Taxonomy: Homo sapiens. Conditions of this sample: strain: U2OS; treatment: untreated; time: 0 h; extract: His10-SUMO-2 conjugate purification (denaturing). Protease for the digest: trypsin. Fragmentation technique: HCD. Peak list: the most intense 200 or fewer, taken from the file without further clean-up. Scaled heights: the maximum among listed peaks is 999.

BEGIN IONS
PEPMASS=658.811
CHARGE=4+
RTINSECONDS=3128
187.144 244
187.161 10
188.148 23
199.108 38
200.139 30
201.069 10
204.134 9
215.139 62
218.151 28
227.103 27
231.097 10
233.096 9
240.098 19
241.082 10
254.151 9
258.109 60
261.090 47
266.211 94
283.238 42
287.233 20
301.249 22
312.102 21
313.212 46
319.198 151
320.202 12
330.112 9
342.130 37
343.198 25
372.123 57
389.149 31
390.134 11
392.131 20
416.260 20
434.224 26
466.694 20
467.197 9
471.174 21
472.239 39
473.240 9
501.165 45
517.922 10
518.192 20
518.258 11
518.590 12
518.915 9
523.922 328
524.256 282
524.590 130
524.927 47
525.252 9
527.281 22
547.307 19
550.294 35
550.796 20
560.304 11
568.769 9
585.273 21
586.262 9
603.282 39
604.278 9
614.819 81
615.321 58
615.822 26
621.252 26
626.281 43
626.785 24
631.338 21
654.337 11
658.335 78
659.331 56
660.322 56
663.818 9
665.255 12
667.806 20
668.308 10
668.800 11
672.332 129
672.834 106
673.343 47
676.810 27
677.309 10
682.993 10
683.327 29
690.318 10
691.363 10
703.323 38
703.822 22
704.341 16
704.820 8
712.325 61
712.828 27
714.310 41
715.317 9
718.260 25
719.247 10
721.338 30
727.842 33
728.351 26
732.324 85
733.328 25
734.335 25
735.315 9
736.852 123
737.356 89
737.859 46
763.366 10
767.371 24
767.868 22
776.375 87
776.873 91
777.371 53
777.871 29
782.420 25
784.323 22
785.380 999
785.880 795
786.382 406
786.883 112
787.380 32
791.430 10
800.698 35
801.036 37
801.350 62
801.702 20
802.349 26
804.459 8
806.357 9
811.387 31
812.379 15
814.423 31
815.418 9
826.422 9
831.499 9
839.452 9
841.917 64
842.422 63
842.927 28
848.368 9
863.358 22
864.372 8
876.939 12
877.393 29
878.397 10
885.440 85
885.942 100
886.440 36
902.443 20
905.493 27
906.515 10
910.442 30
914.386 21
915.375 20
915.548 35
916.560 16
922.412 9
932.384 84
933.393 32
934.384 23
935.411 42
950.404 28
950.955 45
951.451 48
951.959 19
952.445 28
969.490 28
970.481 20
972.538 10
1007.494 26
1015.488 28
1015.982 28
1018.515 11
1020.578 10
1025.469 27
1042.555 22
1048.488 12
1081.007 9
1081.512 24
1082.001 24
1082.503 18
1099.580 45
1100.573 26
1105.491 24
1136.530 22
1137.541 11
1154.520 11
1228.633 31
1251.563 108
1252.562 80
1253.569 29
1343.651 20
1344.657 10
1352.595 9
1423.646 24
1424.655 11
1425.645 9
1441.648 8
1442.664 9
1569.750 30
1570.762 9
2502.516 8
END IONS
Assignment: TLQEMEMSLPEDEGHTRTLDTAK - near certain
Modified residues: none | Calculated mass: 2631.2156 Da | Intensity explained: 71% | Bond coverage: 19 of 22 | Measured neutral mass: 2631.215 Da | Order not shown by the fragments: T1-L2, R17-T18, A22-K23
Marked peaks:
a2 187.144
a2 isotope 188.148
int. PE-CO 199.108
y2-H2O 200.139
b2 215.139
y2 218.151
int. PE 227.103
int. EM-CO 233.096
int. QE-H2O 240.098
int. QE 258.109
int. EM 261.090
y3 319.198
y3 isotope 320.202
int. PED 342.130
b3 343.198
int. EME-H2O 372.123
int. QEM 389.149
int. EME 390.134
int. MEM 392.131
y4 434.224
int. PEDE 471.174
b4 472.239
b4 isotope 473.240
int. QEME 518.192
y14+++ 523.922
y14+++ isotope 524.256
y14+++ 2nd isotope 524.590
y14+++ 3rd isotope 524.927
y5 547.307
y10++ 550.294
y10++ isotope 550.796
b5-H2O 585.273
b5-NH3 586.262
b5 603.282
y11++ 614.819
y11++ isotope 615.321
y11++ 2nd isotope 615.822
y6-NH3 631.338
y12-NH3++ 663.818
int. PEDEGH 665.255
y12++ 672.332
y12++ isotope 672.834
b6-H2O 714.310
b6-H2O isotope 715.317
y13-H2O++ 727.842
b6 732.324
b6 isotope 733.328
y13++ 736.852
y13++ isotope 737.356
y13++ 2nd isotope 737.859
y14-H2O++ 776.375
y14-NH3++ 776.873
y14-NH3++ isotope 777.371
y14-NH3++ 2nd isotope 777.871
y14++ 785.380
y14++ isotope 785.880
y14++ 2nd isotope 786.382
y14++ 3rd isotope 786.883
y7 804.459
y15++ 841.917
y15++ isotope 842.422
y15++ 2nd isotope 842.927
b7 863.358
b15++ 864.372
y16-NH3++ 876.939
y16++ 885.440
y16++ isotope 885.942
y16++ 2nd isotope 886.440
y8 905.493
b8-H2O 932.384
b8-H2O isotope 933.393
b8 950.404
y17++ 950.955
y17++ isotope 951.451
y17++ 2nd isotope 951.959
y18++ 1015.488
y18++ isotope 1015.982
y9 1042.555
y19++ 1081.007
y10 1099.580
y20-H2O++ 1136.530
y11 1228.633
y12 1343.651
y12 isotope 1344.657
y14 1569.750
y14 isotope 1570.762